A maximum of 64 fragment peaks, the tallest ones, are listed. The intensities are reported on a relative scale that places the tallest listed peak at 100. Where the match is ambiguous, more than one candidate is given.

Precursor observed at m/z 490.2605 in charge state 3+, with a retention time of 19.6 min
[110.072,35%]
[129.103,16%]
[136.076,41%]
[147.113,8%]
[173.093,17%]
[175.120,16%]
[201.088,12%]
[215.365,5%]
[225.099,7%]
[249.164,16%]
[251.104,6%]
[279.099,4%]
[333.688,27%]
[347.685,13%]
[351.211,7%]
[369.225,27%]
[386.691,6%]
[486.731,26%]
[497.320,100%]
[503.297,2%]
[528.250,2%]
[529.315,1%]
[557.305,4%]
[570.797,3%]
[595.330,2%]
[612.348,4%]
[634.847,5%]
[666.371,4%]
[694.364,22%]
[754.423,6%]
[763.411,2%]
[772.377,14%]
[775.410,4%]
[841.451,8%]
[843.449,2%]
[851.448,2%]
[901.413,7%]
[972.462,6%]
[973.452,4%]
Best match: AEVRTHYDPPRK 0.99
PTMs: none
Precursor mass error: +1.0 ppm
Explained intensity: 70%
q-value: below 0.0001
Observed mass: 1467.760 Da
Order not fixed by the main ion series: A1-E2, V3-T5, P9-R11
Peak identities: 497.320: y_4, 136.076: imm(Y), 110.072: imm(H), 486.731: b_8^2+, 694.364: b_6, 173.093: a_2, 249.164: y_4^2+, 129.103: y_1-H2O, 347.685: b_6^2+, 201.088: b_2, 147.113: y_1, 972.462: b_8, 251.104: internal YD-CO, 634.847: y_10^2+, 612.348: y_5, 557.305: b_5, 279.099: internal YD, 666.371: a_6, 775.410: y_6

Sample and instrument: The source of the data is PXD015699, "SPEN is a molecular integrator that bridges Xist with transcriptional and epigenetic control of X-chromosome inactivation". Sample species: Mus musculus. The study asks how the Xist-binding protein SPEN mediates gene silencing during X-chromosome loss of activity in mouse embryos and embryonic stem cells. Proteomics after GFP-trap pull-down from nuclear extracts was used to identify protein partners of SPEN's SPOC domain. Sample details: material: nuclear extract; extract: GFP-trap immunoprecipitate. Proteins were cut into peptides with trypsin. The mass spectrometer used was Q Exactive HF-X, with HCD as the fragmentation method.